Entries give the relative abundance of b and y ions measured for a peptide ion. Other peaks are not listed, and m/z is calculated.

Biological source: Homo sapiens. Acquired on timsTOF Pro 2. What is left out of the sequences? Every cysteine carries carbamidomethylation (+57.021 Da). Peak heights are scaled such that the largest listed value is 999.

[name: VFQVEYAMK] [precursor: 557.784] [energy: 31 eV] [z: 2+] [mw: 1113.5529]
278.153(785) "y_2",
349.190(785) "y_3",
375.203(757) "b_3",
512.254(471) "y_4",
641.296(999) "y_5",
740.365(899) "y_6",
837.414(714) "b_7",
868.423(357) "y_7",
1015.492(300) "y_8"

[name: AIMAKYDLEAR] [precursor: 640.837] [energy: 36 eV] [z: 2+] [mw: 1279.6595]
246.156(256) "y_2",
316.169(975) "b_3",
488.283(560) "y_4",
603.310(560) "y_5",
766.373(999) "y_6",
894.468(585) "y_7",
906.475(292) "b_8",
965.505(317) "y_8",
1035.518(195) "b_9",
1096.546(682) "y_9",
1106.555(353) "b_10"

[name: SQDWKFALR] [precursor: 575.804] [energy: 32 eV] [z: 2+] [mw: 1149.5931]
331.125(284) "b_3",
359.240(765) "y_3",
506.309(999) "y_4",
645.299(444) "b_5",
820.483(506) "y_6",
935.510(641) "y_7"

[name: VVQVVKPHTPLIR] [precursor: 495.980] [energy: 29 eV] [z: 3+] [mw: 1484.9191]
249.674(420) "y_4++",
288.203(140) "y_2",
327.203(231) "b_3",
327.221(457) "b_6++",
368.727(451) "y_6++",
401.287(597) "y_3",
417.253(999) "y_7++",
426.271(305) "b_4",
444.277(274) "b_8++",
481.301(335) "y_8++",
498.340(67) "y_4",
530.835(122) "y_9++",
543.327(140) "b_10++",
599.388(360) "y_5",
644.398(707) "y_11++",
693.933(292) "y_12++",
736.446(146) "y_6",
833.499(426) "y_7",
887.546(250) "b_8",
961.594(292) "y_8",
1060.663(366) "y_9"